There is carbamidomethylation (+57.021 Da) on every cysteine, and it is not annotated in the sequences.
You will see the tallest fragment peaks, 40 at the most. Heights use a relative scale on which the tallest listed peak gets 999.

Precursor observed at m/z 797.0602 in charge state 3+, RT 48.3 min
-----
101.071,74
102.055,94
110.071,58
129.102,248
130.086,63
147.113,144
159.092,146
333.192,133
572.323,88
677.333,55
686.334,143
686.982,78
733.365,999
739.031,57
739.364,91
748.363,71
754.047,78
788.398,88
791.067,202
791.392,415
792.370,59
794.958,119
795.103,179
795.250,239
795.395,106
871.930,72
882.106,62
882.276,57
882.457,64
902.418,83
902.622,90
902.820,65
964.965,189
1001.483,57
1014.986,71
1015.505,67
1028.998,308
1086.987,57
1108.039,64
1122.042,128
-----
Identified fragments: 147.113 (y1), 333.192 (y2), 754.047 (y18³⁺), 871.930 (b14²⁺), 964.965 (b16²⁺), 1028.998 (b17²⁺), 1122.042 (b18²⁺), 129.102 (y1-H2O), 130.086 (y1-NH3), 1001.483 (y16-NH3²⁺), 102.055 (a1), 791.067 (parent-H2O³⁺), 791.392 (parent-NH3³⁺), 101.071 (Imm-Q), 110.071 (Imm-H), 159.092 (Imm-W)
Peptide candidates: {"ELQPRPFPRPEEHEGEQWK": 0.60}

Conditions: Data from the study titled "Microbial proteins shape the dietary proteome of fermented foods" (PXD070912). Experimental condition: material: tempeh; extract: SDS lysate, S-Trap tryptic peptides. Protein digestion was performed with trypsin. Fragmentation by HCD; spectra measured on Orbitrap Exploris 480.